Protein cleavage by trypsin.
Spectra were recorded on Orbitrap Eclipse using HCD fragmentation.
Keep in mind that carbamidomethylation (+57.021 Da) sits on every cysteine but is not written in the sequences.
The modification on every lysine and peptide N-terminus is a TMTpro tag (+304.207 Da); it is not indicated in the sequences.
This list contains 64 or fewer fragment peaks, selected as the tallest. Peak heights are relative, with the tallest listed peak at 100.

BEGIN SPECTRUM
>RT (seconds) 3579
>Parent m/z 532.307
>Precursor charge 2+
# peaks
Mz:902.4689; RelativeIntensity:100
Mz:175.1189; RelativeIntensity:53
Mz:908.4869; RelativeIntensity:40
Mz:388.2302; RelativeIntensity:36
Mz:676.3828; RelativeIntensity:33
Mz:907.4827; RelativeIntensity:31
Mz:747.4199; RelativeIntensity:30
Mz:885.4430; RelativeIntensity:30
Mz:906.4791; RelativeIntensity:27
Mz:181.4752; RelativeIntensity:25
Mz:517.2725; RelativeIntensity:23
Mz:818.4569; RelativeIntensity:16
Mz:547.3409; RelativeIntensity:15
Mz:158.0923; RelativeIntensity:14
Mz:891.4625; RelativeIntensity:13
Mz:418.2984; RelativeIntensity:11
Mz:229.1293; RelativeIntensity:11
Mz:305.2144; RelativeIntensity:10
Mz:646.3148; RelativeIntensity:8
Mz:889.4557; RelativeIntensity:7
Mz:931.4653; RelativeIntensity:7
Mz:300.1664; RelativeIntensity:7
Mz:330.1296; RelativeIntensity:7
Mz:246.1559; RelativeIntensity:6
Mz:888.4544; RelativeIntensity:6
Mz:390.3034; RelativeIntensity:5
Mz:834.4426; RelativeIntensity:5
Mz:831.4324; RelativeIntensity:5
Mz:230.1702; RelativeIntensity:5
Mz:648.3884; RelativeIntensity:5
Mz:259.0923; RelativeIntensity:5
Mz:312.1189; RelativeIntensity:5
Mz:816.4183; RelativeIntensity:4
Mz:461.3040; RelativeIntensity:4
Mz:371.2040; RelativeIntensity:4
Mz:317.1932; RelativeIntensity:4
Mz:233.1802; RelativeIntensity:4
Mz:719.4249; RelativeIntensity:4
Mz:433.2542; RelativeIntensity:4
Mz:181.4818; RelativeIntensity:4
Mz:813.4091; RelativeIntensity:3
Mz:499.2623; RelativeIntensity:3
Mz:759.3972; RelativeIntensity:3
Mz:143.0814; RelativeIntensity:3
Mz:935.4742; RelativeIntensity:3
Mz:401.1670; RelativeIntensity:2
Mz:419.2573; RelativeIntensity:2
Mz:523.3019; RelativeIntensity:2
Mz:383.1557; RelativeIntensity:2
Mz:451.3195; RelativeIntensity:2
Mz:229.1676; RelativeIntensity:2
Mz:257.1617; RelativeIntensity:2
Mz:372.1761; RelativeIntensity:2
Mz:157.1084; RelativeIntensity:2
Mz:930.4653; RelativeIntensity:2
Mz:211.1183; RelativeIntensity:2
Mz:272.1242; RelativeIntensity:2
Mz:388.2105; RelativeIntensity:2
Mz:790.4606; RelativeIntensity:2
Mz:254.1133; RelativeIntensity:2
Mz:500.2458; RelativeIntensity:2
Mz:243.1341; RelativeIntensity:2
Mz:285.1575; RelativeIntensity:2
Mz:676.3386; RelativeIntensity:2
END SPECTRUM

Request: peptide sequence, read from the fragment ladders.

The precursor sits at m/z 532.307 with charge 2+, so the neutral mass is 1062.599 Da.

y series read C-terminus first; origin at water plus a proton (19.018):
y1 175.1189: +156.1011 = R
y2 246.1559: +71.0370 = A
y3 317.1932: +71.0373 = A
y4 388.2302: +71.0370 = A
y5 517.2725: +129.0423 = E
y6 646.3148: +129.0423 = E
Delta (MH+ - last y): 417.29 = L/I with the terminal +304.21

Take a proton (1.007) as the start and read the b series from the N-terminus:
b1 418.2984: +417.2911 = L/I with the terminal +304.21
b2 547.3409: +129.0425 = E
b3 676.3828: +129.0419 = E
b4 747.4199: +71.0371 = A
b5 818.4569: +71.0370 = A
The last b ion falls 227.14 short of MH+ minus water, which corresponds to a gap that fits A + R, or L/I + N, or Q + V (order open)

Sequence matched: LEEAAAR (theoretical mass 1062.599 Da). Note that the steps do not separate L from I.

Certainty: almost certain, 99%
Fragment matches:
175.1189 y1
246.1559 y2
317.1932 y3
388.2302 y4
517.2725 y5
646.3148 y6
418.2984 b1
547.3409 b2
676.3828 b3
747.4199 b4
818.4569 b5
157.1084 y1-H2O
158.0923 y1-NH3
229.1293 y2-NH3
300.1664 y3-NH3
371.2040 y4-NH3
499.2623 y5-H2O
500.2458 y5-NH3
390.3034 a1
648.3884 a3
719.4249 a4
790.4606 a5
523.3019 precursor-H2O^2
143.0814 AA internal
254.1133 EAA-H2O internal
259.0923 EE internal
272.1242 EAA internal
312.1189 EEA-H2O internal
330.1296 EEA internal
401.1670 EEAA internal
305.2144 whole tag